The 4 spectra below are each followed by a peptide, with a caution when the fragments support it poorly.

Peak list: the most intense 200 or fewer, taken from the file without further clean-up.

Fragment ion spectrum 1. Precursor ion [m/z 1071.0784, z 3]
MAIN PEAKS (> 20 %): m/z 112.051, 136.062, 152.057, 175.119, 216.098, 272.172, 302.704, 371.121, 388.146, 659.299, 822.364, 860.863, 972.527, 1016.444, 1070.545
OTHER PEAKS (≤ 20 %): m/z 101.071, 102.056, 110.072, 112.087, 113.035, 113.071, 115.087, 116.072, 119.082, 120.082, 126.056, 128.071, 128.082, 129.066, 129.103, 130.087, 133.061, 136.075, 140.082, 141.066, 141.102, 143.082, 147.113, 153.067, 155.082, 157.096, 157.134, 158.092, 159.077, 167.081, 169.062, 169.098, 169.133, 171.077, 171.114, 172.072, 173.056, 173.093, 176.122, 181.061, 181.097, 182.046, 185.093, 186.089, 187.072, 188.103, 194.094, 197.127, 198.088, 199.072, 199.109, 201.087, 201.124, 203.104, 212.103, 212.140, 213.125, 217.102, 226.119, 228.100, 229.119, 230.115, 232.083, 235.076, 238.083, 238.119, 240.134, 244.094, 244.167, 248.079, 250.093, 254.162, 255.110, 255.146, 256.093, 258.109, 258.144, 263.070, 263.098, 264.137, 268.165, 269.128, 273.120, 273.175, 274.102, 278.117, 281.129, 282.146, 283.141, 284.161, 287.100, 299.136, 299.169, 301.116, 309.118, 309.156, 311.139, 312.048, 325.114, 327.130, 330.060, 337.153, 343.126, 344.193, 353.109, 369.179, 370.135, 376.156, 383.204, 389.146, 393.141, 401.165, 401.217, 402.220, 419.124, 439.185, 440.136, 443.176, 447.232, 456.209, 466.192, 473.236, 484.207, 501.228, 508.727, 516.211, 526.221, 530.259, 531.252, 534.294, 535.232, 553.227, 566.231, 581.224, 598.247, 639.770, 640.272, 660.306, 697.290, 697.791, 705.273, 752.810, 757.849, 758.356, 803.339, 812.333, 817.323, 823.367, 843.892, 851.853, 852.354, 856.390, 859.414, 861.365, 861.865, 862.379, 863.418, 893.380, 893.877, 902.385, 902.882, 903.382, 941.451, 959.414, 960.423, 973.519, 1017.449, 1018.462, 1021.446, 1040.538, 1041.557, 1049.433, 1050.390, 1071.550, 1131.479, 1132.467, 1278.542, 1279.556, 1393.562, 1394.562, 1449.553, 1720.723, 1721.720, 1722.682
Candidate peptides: no reliable match

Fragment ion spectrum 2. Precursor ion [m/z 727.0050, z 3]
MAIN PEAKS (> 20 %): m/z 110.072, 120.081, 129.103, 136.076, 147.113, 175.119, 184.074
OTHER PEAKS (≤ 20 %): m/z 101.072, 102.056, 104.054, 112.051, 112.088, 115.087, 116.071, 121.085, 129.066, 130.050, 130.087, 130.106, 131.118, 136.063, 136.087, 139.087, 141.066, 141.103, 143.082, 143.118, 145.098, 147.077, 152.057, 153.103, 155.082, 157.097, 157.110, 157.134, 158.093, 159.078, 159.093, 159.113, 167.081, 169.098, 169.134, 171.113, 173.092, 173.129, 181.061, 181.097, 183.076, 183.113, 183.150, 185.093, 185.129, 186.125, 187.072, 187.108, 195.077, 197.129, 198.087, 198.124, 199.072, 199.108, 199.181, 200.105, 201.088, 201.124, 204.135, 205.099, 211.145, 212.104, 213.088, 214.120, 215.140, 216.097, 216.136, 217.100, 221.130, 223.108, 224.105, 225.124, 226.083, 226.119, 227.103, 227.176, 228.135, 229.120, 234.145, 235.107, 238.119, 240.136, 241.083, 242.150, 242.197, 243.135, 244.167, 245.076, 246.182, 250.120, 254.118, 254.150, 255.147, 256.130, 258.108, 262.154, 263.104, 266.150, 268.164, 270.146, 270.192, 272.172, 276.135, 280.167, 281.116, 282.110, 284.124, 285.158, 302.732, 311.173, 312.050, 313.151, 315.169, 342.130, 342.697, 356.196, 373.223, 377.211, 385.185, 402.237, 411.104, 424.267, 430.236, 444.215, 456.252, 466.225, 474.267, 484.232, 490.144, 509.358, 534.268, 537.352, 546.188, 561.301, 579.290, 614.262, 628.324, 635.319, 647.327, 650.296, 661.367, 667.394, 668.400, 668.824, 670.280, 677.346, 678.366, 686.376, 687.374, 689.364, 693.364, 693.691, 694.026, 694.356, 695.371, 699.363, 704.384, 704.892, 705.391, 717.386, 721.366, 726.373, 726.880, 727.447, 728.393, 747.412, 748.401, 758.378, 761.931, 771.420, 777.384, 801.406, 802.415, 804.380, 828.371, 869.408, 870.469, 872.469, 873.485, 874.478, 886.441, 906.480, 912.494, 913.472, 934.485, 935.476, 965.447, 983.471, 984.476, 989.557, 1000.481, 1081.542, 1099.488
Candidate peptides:
1. RLPGIM[Oxidation]SYFNQS[Phospho]GASTPTR (very strong, 99%)
Stretches of unproven order: R1-L2, P3-G4, N10-S12, G13-A14, P17-T18
Peaks accounted for: Imm-Q 101.072, Imm-M 104.054, Imm-R-NH3 112.088, Imm-F 120.081, Imm-F isotope 121.085, Imm-Y 136.076, y(1)-H2O+ 157.110, y(1)-NH3+ 158.093, y(1)+ 175.119, int. GAS-H2O 198.087, int. GAS 216.097, a(2)+ 242.197, int. LPG 268.164, b(2)+ 270.192, b(6)++ 342.697, y(3)-NH3+ 356.196, y(3)+ 373.223, b(7)-H2O++ 377.211, b(4)+ 424.267, y(4)-H2O+ 456.252, y(4)+ 474.267, a(5)+ 509.358, b(5)+ 537.352, y(5)+ 561.301, y(11)-H2O++ 614.262, y(7)+ 689.364, y(8)-H3PO4+ 758.378, b(7)+ 771.420, b(15)-H3PO4++ 804.380, y(9)-H3PO4+ 886.441, a(8)+ 906.480, b(8)+ 934.485, b(8)+ isotope 935.476, y(10)-H3PO4+ 1000.481, b(9)+ 1081.542

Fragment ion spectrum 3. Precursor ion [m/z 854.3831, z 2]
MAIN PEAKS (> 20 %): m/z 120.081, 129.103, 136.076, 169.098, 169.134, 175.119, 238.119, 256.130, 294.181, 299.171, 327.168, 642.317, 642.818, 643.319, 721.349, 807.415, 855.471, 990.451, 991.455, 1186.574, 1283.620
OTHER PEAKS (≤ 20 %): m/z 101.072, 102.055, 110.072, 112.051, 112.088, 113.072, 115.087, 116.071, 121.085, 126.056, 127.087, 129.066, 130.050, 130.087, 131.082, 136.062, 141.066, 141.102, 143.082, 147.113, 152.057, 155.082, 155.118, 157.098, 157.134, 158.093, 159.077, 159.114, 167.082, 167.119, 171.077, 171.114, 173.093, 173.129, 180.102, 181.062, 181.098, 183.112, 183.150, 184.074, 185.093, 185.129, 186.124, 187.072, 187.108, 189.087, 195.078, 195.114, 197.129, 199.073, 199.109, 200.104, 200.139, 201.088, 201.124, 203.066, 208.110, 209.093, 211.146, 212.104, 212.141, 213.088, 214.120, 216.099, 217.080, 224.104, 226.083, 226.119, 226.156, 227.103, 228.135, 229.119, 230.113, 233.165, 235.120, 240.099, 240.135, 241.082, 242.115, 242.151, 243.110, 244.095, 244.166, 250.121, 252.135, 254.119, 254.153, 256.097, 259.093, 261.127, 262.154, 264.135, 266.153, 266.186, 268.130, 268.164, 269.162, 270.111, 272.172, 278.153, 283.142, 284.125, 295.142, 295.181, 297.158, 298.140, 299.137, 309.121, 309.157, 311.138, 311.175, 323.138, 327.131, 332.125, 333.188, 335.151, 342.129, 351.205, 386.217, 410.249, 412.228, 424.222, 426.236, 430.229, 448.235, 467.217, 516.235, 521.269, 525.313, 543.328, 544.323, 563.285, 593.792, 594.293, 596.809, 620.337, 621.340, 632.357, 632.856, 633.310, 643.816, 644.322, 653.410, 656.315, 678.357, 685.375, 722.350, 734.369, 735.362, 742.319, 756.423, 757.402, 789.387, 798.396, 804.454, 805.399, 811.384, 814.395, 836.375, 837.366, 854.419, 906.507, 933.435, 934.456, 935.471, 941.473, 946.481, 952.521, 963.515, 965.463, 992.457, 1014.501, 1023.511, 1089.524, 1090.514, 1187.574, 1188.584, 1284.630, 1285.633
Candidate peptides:
1. SVS[Phospho]APPVGPDC[Carbamidomethyl]LIC[Carbamidomethyl]R (strong, 85%)
2. S[Phospho]VSAPPVGPDC[Carbamidomethyl]LIC[Carbamidomethyl]R (very weak, 10%)
Stretches of unproven order: S1-V2, S3-A4, C11-L12
Peaks accounted for (first sequence): Imm-R-NH3 112.088, y(1)-NH3+ 158.093, a(2)+ 159.114, b(2)-H2O+ 169.098, y(1)+ 175.119, b(2)+ 187.108, int. PVG 254.153, b(3)-H3PO4+ 256.130, int. APP 266.153, int. GPD 270.111, int. PPV 294.181, int. PPV isotope 295.181, b(4)-H3PO4+ 327.168, y(2)+ 335.151, int. PPVG 351.205, b(5)-H3PO4+ 424.222, y(3)-H2O+ 430.229, y(3)+ 448.235, y(7)++ 467.217, b(6)-H3PO4+ 521.269, int. PPVGPD 563.285, y(10)++ 593.792, y(10)++ isotope 594.293, b(7)-H3PO4+ 620.337, y(11)-H2O++ 633.310, y(11)++ 642.317, y(11)++ isotope 642.818, y(11)++ 2nd isotope 643.319, y(11)++ 3rd isotope 643.816, y(5)+ 721.349, y(5)+ isotope 722.350, precursor-H3PO4++ 805.399, y(6)+ 836.375, y(7)+ 933.435, y(8)+ 990.451, y(8)+ isotope 991.455, y(8)+ 2nd isotope 992.457, y(9)+ 1089.524, y(9)+ isotope 1090.514, y(10)+ 1186.574, y(10)+ isotope 1187.574, y(10)+ 2nd isotope 1188.584, y(11)+ 1283.620, y(11)+ isotope 1284.630, y(11)+ 2nd isotope 1285.633

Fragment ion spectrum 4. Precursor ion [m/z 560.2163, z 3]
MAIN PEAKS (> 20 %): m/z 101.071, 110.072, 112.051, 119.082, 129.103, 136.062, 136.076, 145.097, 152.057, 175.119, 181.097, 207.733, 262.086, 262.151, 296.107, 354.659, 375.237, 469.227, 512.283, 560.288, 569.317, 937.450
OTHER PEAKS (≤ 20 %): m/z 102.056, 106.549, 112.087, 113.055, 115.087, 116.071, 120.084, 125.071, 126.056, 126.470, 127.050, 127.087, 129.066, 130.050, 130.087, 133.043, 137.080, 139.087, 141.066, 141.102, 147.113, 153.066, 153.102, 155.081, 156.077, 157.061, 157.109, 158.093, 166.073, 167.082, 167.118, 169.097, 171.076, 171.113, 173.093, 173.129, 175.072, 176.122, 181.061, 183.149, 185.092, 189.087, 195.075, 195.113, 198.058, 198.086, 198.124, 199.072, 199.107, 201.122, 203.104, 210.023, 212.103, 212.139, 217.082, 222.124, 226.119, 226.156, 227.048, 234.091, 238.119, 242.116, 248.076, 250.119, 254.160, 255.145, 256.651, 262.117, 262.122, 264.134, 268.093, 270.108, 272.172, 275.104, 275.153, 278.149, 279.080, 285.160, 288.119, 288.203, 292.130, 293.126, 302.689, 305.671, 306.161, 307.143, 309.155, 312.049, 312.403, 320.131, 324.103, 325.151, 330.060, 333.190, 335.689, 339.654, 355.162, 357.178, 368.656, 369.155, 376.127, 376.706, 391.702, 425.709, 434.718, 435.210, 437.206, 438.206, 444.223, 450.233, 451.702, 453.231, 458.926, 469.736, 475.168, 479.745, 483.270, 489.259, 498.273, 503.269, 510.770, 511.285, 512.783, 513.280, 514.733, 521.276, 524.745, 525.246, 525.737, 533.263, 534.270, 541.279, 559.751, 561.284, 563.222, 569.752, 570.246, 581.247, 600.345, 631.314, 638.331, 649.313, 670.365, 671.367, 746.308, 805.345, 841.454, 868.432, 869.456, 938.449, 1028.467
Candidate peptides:
1. TC[Carbamidomethyl]YQC[Carbamidomethyl]S[Phospho]ETGHISR (very strong, 98%)
Stretches of unproven order: T1-C2, Y3-E7
Peaks accounted for: Imm-Q 101.071, Imm-E 102.056, Imm-H 110.072, Imm-R-NH3 112.087, Imm-C(cam) 133.043, Imm-Y 136.076, Imm-Y isotope 137.080, y(1)-H2O+ 157.109, y(1)-NH3+ 158.093, y(1)+ 175.119, y(1)+ isotope 176.122, a(2)+ 234.091, y(4)++ 256.651, b(2)+ 262.086, y(2)+ 262.151, int. ETG-H2O 270.108, y(5)++ 285.160, int. ETG 288.119, y(6)++ 335.689, y(3)+ 375.237, y(8)-H3PO4++ 434.718, y(9)-H3PO4++ 514.733, y(5)+ 569.317, y(6)+ 670.365, y(6)+ isotope 671.367, y(8)-H3PO4+ 868.432, y(9)-H3PO4+ 1028.467

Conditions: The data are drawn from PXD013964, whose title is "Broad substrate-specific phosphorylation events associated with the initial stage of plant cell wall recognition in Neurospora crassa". Taxonomy: Neurospora crassa. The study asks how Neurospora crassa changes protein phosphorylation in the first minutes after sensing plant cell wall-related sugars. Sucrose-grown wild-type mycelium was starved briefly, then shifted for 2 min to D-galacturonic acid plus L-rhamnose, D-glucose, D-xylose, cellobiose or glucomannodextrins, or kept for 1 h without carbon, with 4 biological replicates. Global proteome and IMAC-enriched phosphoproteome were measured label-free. The mass spectrometer used for acquisition was Q Exactive.